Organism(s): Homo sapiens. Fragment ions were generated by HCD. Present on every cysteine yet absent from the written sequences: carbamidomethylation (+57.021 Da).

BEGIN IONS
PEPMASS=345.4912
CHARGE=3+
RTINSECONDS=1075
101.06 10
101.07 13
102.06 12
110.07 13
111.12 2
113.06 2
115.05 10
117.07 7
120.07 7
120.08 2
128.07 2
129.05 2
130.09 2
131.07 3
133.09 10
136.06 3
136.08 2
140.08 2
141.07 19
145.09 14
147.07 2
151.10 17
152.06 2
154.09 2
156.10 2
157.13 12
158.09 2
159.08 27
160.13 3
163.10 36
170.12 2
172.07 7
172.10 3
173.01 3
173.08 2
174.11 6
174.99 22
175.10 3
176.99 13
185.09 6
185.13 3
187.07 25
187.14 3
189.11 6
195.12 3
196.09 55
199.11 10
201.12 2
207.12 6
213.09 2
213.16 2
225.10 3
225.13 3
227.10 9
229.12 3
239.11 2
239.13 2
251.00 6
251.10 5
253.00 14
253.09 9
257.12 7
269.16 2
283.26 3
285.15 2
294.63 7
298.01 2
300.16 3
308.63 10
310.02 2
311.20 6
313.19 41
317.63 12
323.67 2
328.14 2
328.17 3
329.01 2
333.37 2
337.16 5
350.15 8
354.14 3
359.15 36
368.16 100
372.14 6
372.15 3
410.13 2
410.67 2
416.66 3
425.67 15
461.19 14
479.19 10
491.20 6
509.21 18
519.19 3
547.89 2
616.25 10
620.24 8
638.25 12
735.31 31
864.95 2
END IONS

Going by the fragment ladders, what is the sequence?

Precursor (3+) at m/z 345.4912: neutral mass 1033.452 Da.

Beginning at water plus a proton (19.018), read the y ions from the C-terminus:
y1 120.07: +101.05 = T
y2 257.12: +137.05 = H
y3 372.15: +115.03 = D
y4 509.21: +137.06 = H
y5 638.25: +129.04 = E
y6 735.31: +97.06 = P
From the last y ion up to MH+: 299.15 = possibly L/I + W

b series (read from the N-terminus; start 1.007, a proton):
b2 185.13: +184.12 = possibly A + L/I
b3 300.16: +115.03 = D

Putting the steps together: {184.12}DPEHDHT. This is not a full sequence.

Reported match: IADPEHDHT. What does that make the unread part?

The gap of 184.12 is IA, calculated 184.121.
Its calculated mass is 1033.446 Da, and the precursor gives 1033.452.

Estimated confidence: confident
Assigned peaks: {"102.06": "y1-H2O", "110.07": "imm. H", "120.07": "y1", "157.13": "a2", "185.13": "b2", "239.11": "y2-H2O", "257.12": "y2", "300.16": "b3", "354.14": "y3-H2O", "359.15": "y6-H2O++", "368.16": "y6++", "372.15": "y3", "416.66": "y7-H2O++", "425.67": "y7++", "461.19": "y8++", "479.19": "internal DPEH", "491.20": "y4-H2O", "509.21": "y4", "519.19": "internal EHDH", "616.25": "internal PEHDH", "620.24": "y5-H2O", "638.25": "y5", "735.31": "y6"}